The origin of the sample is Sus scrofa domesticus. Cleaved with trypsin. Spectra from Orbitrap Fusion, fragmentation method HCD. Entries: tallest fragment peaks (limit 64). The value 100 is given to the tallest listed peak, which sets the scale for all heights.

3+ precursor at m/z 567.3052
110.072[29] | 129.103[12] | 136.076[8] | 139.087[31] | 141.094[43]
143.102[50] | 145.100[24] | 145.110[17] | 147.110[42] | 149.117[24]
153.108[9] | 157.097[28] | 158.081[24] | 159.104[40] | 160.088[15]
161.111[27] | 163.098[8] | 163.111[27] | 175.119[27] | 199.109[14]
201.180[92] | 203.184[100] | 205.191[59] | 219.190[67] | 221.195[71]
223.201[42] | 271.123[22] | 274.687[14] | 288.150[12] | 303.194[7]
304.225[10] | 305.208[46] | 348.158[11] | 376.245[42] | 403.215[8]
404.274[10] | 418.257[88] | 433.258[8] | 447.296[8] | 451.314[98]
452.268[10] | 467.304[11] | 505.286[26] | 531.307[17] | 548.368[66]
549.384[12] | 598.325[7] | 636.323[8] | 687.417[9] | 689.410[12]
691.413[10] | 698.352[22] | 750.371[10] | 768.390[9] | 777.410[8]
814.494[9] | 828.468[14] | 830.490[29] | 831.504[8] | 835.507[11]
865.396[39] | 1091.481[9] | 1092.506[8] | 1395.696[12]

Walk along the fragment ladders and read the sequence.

From precursor m/z 567.3052 and charge 3+, the neutral mass comes to 1698.894 Da.

The y series goes from the C-terminus, and its starting value is water plus a proton (19.018):
y1 451.314: +432.296 = K(+304.21)
y2 548.368: +97.054 = P
y4 835.507: +287.139 = a gap (could be M + R, or T + W, in either order)
Last y -> MH+ (whole peptide): 864.39 = an open gap

b series read N-terminus first; origin at a proton (1.007):
b1 376.245: +375.238 = A with the terminal +304.21
b2 505.286: +129.041 = E
b3 636.323: +131.037 = M
b4 750.371: +114.048 = N
b5 865.396: +115.025 = D

These singly charged ions give only part of the sequence: [+304.2054]-AEMND[gap 287.139]PK[+304.2054].

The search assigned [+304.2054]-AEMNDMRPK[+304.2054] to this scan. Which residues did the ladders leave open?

287.139: MR, 287.142 by calculation
Calculated mass 1698.901 Da; observed 1698.894 Da.

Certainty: 99%
Identified fragments:
mz,ion
274.687,y2^2+
305.208,cleaved tag
376.245,b1
418.257,y4^2+
451.314,y1
505.286,b2
548.368,y2
636.323,b3
750.371,b4
835.507,y4
865.396,b5